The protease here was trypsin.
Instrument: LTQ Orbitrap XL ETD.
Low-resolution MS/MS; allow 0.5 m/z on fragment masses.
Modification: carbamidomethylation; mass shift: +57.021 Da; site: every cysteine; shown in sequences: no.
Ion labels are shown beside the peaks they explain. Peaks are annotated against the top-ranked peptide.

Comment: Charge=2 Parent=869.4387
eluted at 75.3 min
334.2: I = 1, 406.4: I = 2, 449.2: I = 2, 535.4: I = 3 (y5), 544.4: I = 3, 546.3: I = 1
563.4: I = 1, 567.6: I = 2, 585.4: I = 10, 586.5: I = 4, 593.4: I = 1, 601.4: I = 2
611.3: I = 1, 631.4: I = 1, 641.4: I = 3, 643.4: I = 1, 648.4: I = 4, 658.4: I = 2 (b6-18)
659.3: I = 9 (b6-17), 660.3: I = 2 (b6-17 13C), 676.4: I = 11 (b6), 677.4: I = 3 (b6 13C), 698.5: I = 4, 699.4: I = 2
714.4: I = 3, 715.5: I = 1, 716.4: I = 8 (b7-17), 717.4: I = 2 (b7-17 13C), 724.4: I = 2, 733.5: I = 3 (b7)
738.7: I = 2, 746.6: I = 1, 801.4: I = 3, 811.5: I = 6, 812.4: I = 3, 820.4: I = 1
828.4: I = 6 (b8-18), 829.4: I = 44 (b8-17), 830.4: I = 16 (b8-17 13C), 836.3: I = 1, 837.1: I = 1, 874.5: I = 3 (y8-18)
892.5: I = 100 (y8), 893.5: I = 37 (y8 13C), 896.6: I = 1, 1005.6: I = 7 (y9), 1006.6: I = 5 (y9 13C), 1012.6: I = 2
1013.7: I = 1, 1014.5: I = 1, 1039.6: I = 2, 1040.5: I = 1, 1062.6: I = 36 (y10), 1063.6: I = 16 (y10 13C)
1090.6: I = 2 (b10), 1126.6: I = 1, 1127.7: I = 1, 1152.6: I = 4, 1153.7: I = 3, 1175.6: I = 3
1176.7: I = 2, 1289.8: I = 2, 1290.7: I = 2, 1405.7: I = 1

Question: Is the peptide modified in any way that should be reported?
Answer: The answer is no.

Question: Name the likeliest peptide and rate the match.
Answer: DFADNLGIPFLETSAK [very strong, 99%]

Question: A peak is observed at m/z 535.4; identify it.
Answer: Ion: y5. m/z: 535.4. Corresponds to the last 5 residues (ETSAK), charge 1+.

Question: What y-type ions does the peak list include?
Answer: y5, y8, y9 and y10.